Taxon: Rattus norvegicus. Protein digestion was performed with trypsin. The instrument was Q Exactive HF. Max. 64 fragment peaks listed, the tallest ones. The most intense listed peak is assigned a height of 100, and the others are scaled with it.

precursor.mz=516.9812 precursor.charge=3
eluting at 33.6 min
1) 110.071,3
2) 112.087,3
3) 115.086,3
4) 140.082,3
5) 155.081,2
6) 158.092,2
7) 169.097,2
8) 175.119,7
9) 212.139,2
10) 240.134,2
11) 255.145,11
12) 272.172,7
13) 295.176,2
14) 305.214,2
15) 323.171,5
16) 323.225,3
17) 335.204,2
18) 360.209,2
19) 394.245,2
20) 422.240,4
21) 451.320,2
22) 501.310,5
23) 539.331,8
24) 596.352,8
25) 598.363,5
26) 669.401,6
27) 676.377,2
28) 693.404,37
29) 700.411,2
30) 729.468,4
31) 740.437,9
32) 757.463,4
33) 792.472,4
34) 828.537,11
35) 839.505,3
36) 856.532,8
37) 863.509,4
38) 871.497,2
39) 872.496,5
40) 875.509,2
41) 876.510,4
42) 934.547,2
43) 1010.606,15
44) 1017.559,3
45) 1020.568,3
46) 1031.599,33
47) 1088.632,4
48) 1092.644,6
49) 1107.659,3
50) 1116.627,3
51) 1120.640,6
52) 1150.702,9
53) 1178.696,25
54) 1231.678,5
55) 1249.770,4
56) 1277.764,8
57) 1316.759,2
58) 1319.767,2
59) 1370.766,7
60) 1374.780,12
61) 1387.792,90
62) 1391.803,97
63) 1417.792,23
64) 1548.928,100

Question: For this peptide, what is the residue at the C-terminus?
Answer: Arginine, i.e. R.

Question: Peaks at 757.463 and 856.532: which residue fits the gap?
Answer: The gap is 99.069, which matches valine (V), residue mass 99.068.

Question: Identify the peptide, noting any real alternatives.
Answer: (+304.21)-GRPAAVPGPAVPR (secure, 99%)

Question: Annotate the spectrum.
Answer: {"Imm-R-NH3": 112.087, "y1-NH3": 158.092, "y1": 175.119, "internal PAA": 240.134, "y2-NH3": 255.145, "y2": 272.172, "whole tag": 305.214, "internal PGPA": 323.171, "b4-NH3^2": 335.204, "internal PGPAV": 422.240, "b2-NH3": 501.310, "y5": 539.331, "y6": 596.352, "b3-NH3": 598.363, "b4-NH3": 669.401, "y7-NH3": 676.377, "y7": 693.404, "a5": 729.468, "b5-NH3": 740.437, "b5": 757.463, "y8": 792.472, "a6": 828.537, "b6-NH3": 839.505, "b6": 856.532, "y9": 863.509, "y10": 934.547, "b8": 1010.606, "y11": 1031.599, "b9": 1107.659, "a10": 1150.702, "b10": 1178.696, "a11": 1249.770, "b11": 1277.764, "prec": 1548.928}

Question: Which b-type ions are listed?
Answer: b5, b6, b8, b9, b10 and b11.

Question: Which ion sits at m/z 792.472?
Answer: m/z 792.472 is due to y8, that is, the last 8 residues (VPGPAVPR), charge 1+.

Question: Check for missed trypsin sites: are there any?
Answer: None present.